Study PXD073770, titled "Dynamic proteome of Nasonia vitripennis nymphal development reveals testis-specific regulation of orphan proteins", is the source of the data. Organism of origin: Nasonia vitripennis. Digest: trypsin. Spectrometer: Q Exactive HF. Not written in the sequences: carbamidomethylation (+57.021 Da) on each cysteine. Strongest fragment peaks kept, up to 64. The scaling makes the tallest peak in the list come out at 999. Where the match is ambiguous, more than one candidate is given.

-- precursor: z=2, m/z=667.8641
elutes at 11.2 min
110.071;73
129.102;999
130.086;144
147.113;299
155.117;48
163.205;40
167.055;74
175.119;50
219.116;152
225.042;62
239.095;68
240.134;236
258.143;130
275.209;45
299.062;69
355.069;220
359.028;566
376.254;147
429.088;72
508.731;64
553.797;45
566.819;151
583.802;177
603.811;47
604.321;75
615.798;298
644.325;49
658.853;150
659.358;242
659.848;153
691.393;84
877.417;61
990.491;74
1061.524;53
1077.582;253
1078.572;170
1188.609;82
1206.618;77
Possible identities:
- KESAEVISDTKK (99%)
Molecular formula: C56H99N15O22
Theoretical neutral mass: 1333.7089 Da
Explained intensity: 51%
Cleavages seen: 6 of 11
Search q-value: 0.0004
Neutral mass: 1333.714 Da
Residues the ladder does not order: S3-V6, I7-D9
Annotation:
110.071;73 [?]
129.102;999 [y(1)-H2O]
130.086;144 [y(1)-NH3]
147.113;299 [y(1)]
155.117;48 [?]
163.205;40 [?]
167.055;74 [?]
175.119;50 [?]
219.116;152 [?]
225.042;62 [?]
239.095;68 [?]
240.134;236 [b(2)-H2O]
258.143;130 [b(2)]
275.209;45 [y(2)]
299.062;69 [?]
355.069;220 [?]
359.028;566 [?]
376.254;147 [y(3)]
429.088;72 [?]
508.731;64 [?]
553.797;45 [?]
566.819;151 [?]
583.802;177 [?]
603.811;47 [y(11)^2]
604.321;75 [?]
615.798;298 [?]
644.325;49 [b(6)]
658.853;150 [precursor-H2O^2]
659.358;242 [precursor-NH3^2]
659.848;153 [?]
691.393;84 [y(6)]
877.417;61 [?]
990.491;74 [?]
1061.524;53 [?]
1077.582;253 [y(10)]
1078.572;170 [?]
1188.609;82 [b(11)]
1206.618;77 [y(11)]